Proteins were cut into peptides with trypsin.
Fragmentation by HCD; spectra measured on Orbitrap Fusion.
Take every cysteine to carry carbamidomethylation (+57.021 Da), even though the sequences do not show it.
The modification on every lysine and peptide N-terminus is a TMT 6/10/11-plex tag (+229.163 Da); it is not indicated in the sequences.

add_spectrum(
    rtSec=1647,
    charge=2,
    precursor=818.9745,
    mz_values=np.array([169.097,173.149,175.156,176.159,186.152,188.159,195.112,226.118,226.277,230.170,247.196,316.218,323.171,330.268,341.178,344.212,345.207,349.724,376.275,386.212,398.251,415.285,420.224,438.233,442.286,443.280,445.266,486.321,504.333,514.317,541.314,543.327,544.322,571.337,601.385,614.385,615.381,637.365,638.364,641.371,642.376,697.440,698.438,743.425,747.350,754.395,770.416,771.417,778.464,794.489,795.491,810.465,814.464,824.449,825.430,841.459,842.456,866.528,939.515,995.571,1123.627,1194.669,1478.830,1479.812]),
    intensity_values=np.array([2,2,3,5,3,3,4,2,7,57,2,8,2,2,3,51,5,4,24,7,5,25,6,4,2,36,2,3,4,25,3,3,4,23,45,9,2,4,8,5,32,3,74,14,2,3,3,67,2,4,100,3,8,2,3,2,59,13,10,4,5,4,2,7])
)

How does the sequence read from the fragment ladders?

Precursor record: m/z 818.9745 | charge 2+ | neutral mass 1635.934 Da.

Starting from water plus a proton (19.018), the y series reads from the C-terminus:
y1 376.275: +357.257 = K(+229.16)
y2 504.333: +128.058 = Q
y3 601.385: +97.052 = P
y4 698.438: +97.053 = P
y5 795.491: +97.053 = P
y6 866.528: +71.037 = A
y7 995.571: +129.043 = E
y(n) 1123.627: +128.056 = tentatively Q, or A + G, order unknown
y(n) 1194.669: +71.042 = A
Intact peptide (MH+) less the final y ion: 442.27 = tentatively G + R, or N + V, after taking off the terminal +229.16, order unknown

The b-ion series, read from the N-terminus, with a start of 1.007 (one proton):
b1 344.212: +343.205 = N with the terminal +229.16
b2 443.280: +99.068 = V
b3 514.317: +71.037 = A
b4 571.337: +57.020 = G
b5 642.376: +71.039 = A
b6 771.417: +129.041 = E
b7 842.456: +71.039 = A
b8 939.515: +97.059 = P

NVAGAEAPPPQK matches; calculated mass 1635.935 Da.

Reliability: firm
Marked peaks:
* 376.275 = y1
* 504.333 = y2
* 601.385 = y3
* 698.438 = y4
* 795.491 = y5
* 866.528 = y6
* 995.571 = y7
* 1123.627 = y9
* 1194.669 = y10
* 344.212 = b1
* 443.280 = b2
* 514.317 = b3
* 571.337 = b4
* 642.376 = b5
* 771.417 = b6
* 842.456 = b7
* 939.515 = b8
* 778.464 = y5-17
* 638.364 = y11-18^2+
* 754.395 = b6-17
* 824.449 = b7-18
* 825.430 = b7-17
* 316.218 = a1
* 415.285 = a2
* 486.321 = a3
* 614.385 = a5
* 743.425 = a6
* 814.464 = a7
* 810.465 = parent-17^2+
* 169.097 = int AP
* 195.112 = int PP
* 226.118 = int PQ
* 323.171 = int PPQ
* 420.224 = int PPPQ
* 230.170 = intact tag